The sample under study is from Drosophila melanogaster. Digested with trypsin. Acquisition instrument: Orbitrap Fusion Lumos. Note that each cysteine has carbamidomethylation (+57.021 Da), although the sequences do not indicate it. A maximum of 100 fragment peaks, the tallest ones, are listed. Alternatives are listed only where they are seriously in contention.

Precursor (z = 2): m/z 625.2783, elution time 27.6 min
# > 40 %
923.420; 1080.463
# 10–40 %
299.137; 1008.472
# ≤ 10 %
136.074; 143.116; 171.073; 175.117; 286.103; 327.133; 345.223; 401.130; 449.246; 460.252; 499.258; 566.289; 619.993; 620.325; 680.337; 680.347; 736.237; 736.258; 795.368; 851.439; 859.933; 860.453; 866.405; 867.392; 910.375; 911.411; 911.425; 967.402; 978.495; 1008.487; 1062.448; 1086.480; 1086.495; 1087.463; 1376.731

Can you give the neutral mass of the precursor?
By the relation M = (m/z − 1.00728) × 2, M is 1248.542 Da.

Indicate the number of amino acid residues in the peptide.
Residue count: 10.

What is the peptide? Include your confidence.
YYGGNEYIDR
Conf.: 99%

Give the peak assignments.
Imm-Y at 136.07, y1+ at 175.12, a2+ at 299.14, b2+ at 327.13, y4+ at 566.29, y7+ at 866.41, y8+ at 923.42, y9+ at 1086.48

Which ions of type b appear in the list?
b2.

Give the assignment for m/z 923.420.
mz=923.420; ion=y8+; description=the last 8 residues (GGNEYIDR), charge 1+

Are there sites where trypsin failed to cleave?
It has none.